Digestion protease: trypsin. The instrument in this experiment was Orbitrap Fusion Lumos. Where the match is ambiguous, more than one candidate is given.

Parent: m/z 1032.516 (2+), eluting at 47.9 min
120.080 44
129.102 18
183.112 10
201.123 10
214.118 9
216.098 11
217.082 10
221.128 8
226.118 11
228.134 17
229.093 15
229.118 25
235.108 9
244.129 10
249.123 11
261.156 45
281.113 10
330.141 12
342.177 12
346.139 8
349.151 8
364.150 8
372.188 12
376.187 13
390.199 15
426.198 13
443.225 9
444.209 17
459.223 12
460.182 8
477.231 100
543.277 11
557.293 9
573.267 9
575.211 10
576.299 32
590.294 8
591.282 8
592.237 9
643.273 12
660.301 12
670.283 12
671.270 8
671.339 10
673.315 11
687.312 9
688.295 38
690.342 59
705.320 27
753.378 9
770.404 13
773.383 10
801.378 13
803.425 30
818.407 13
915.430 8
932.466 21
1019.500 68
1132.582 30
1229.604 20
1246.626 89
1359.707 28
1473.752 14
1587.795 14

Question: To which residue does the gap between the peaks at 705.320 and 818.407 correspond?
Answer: The gap comes to 113.087. The residue that fits is leucine or isoleucine (L/I), residue mass 113.084.

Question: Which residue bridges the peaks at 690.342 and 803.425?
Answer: Gap 113.083: leucine or isoleucine (L/I), residue mass 113.084.

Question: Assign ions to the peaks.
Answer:
| m/z | ion |
|---|---|
| 261.156 | y2 +NK |
| 390.199 | y3 +E |
| 576.299 | y5 +VS |
| 690.342 | y6 +N |
| 803.425 | y7 +I |
| 1019.500 | y9 +SE |
| 1246.626 | y11 +NL |
| 1359.707 | y12 +I |
| 1473.752 | y13 +N |
| 229.118 | b2 +ID |
| 376.187 | b3 +F |
| 477.231 | b4 +T |
| 591.282 | b5 +N |
| 705.320 | b6 +N |
| 818.407 | b7 +I |
| 1587.795 | b14 |
| 129.102 | y1-H2O |
| 244.129 | y2-NH3 |
| 372.188 | y3-H2O |
| 673.315 | y6-NH3 |
| 1229.604 | y11-NH3 |
| 459.223 | b4-H2O |
| 573.267 | b5-H2O |
| 687.312 | b6-H2O |
| 688.295 | b6-NH3 |
| 801.378 | b7-NH3 |
| 201.123 | a2 |
| 214.118 | internal NV |
| 216.098 | internal TN |
| 217.082 | internal SE |
| 221.128 | internal FT-CO |
| 228.134 | internal NI |
| 229.093 | internal NN |
| 249.123 | internal FT |
| 330.141 | internal TNN |
| 342.177 | internal NNI |
| 346.139 | internal DFT-H2O |
| 364.150 | internal DFT |
| 443.225 | internal TNNI |
| 444.209 | internal NLSE |
| 120.080 | Imm-F |

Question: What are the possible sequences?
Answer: IDFTNNINLSEINVSENK
Confidence: 99%